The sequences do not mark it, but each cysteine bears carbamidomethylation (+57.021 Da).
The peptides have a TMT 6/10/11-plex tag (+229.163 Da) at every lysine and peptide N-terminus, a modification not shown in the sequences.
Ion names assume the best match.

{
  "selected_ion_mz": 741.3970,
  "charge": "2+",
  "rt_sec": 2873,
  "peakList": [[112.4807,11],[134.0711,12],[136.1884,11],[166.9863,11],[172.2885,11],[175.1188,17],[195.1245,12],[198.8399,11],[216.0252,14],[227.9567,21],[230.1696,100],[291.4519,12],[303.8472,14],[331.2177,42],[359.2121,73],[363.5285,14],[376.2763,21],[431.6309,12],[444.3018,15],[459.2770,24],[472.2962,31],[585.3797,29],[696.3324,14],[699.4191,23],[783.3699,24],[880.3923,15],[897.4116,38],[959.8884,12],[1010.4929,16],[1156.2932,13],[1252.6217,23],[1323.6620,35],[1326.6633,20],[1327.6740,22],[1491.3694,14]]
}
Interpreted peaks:
mz,ion
376.2763,y1 +K
696.3324,y3 +CC
783.3699,y4 +S
897.4116,y5 +N
1010.4929,y6 +I
359.2121,b1 +E
472.2962,b2 +I
585.3797,b3 +I
699.4191,b4 +N
880.3923,y5-NH3
331.2177,a1
444.3018,a2
230.1696,intact tag
Likeliest peptide: EIINSCCK
Match confidence: near certain
Formula: C56[13C]8H110N14[15N]2O19S2 | Explained intensity: 56% | Backbone bonds with an ion: 6 of 7 | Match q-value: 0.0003 | Protein: RNA helicase (Rs1, Q7JQN4) | Residues: 327-334 | Taxon: Drosophila melanogaster | Residues whose order the peaks leave open: none

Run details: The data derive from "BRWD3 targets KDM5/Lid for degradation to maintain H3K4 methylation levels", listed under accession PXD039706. The origin of the sample is Drosophila melanogaster. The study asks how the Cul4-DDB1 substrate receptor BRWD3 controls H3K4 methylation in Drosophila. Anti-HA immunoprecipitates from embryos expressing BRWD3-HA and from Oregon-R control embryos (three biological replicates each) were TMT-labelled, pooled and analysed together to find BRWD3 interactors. Sample details: material: embryos; time: 18-24 h after egg laying; extract: anti-HA immunoprecipitation; mixed conditions: BRWD3-HA IP and Oregon-R control IP, 3 replicates each. The peptides come from proteins digested with trypsin. For these measurements the instrument was Orbitrap Fusion and fragmentation was done by HCD.